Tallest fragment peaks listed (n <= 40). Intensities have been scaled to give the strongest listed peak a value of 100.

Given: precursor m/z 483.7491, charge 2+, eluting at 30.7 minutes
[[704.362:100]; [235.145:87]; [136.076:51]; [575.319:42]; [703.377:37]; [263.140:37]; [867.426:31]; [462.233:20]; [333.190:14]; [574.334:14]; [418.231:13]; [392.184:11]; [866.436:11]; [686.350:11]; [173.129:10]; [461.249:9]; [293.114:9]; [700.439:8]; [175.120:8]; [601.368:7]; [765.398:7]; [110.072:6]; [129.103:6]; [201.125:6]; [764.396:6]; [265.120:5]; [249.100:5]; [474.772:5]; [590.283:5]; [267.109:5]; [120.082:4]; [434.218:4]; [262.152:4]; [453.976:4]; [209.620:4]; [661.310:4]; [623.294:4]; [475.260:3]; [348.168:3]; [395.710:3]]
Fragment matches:
  136.076 imm. Y
  175.120 y_1
  235.145 a_2
  262.152 y_2
  263.140 b_2
  265.120 int YE-CO
  293.114 int YE
  333.190 y_3
  392.184 b_3
  434.218 y_7++
  462.233 y_4
  575.319 y_5
  686.350 y_6-H2O
  704.362 y_6
  867.426 y_7
Shortlist:
1. VYELQ[Deamidated]ASR (near certain, 99%)
Modified residues: deamidation on Q5
Bonds covered: 7 of 7
Organism: Homo sapiens
Neutral mass: 965.484 Da
Residues whose order the peaks leave open: none

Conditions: The sample was taken from Homo sapiens. Digested with trypsin. MS2 fragmentation method: HCD.